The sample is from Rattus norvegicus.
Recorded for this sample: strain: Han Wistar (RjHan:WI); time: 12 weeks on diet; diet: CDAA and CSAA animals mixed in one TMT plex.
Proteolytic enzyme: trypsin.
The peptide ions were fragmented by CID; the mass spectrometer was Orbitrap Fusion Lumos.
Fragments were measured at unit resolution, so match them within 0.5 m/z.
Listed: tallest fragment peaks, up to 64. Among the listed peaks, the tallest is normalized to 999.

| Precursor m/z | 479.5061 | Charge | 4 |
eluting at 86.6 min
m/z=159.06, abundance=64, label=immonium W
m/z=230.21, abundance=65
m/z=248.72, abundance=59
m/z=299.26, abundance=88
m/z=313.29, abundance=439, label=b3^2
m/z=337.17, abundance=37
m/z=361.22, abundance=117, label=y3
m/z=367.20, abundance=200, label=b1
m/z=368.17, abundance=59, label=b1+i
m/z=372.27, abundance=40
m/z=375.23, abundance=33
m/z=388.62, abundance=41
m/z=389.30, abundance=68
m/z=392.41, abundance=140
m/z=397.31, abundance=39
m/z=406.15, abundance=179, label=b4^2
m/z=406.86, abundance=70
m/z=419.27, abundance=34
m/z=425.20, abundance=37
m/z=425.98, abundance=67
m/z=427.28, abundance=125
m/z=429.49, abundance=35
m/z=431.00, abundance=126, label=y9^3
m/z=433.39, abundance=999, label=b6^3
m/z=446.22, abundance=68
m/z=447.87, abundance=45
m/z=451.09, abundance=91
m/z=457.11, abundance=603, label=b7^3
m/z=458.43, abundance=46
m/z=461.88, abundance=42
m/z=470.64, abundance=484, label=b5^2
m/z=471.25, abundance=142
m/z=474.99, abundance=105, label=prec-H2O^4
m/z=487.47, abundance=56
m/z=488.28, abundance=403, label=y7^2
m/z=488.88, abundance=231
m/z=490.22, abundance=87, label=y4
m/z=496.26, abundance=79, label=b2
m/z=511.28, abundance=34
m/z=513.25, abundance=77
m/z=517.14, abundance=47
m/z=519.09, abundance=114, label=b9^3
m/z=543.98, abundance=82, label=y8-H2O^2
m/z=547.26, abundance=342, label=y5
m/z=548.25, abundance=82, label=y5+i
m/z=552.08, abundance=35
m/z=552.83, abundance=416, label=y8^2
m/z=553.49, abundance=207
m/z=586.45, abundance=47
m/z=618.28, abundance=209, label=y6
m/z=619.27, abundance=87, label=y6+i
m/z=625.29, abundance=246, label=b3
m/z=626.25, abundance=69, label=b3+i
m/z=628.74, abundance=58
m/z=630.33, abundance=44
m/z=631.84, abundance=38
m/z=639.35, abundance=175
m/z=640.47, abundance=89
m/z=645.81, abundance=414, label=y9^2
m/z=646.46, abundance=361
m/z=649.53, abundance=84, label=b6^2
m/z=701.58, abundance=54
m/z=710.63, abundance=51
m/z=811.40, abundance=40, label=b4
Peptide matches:
1. (+229.16)-HEEWEK(+229.16)AGEVSR (prob. 99%)
PTMs: a TMT 6/10/11-plex tag on the N-terminus and a TMT 6/10/11-plex tag on K6
Elemental formula: C78[13C]8H133N21[15N]2O26
Mass error: -2.5 ppm
Backbone bonds with an ion: 9 of 11
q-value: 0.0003
Measured neutral mass: 1913.995 Da
Peptide ends: one end was not made by the enzyme
Residues the ladder does not order: V10-R12